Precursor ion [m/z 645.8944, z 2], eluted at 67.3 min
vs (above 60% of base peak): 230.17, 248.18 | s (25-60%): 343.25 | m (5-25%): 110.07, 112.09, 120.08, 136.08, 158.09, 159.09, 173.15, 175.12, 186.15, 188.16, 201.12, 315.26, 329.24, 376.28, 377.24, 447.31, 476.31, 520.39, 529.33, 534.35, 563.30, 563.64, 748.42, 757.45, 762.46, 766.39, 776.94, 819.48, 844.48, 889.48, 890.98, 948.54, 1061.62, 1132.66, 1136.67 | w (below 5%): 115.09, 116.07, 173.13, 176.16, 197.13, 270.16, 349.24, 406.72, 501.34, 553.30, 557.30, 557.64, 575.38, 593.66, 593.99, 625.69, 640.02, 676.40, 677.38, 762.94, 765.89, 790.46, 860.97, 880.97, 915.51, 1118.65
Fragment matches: 376.28 (y_1 +K[TMT6plex]), 447.31 (y_2 +A), 534.35 (y_3 +S), 762.46 (y_5 +DL), 948.54 (y_6 +W), 343.25 (b_1 +[TMT6plex]-L), 529.33 (b_2 +W), 757.45 (b_4 +DL), 844.48 (b_5 +S), 915.51 (b_6 +A), 315.26 (a_1), 501.34 (a_2), 159.09 (imm. W), 230.17 (tag ion)
Likeliest peptide: [TMT6plex]-LWDLSAK[TMT6plex]
Confidence in the match: 0.99
Theoretical neutral mass: 1289.7749 Da
Backbone bonds with an ion: 5 of 6
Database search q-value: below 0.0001

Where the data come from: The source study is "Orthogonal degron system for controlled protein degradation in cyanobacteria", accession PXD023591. Taxonomy: Synechococcus elongatus PCC 7942 = FACHB-805. Acetone precipitation, TFE-assisted reduction/alkylation, trypsin/LysC digestion, C18 StageTip cleanup, TMT labelling and pooling; nanoLC C18 125-min gradient on Q Exactive HF-X, top-15 HCD DDA. The sample: strain: PCC 7942; method: TMT labelling, nanoLC-MS/MS Q Exactive HF-X, HCD DDA; mixed conditions: uninduced, 2 h induced, 4 h induced degron system (3 replicates each). Protein cleavage by trypsin.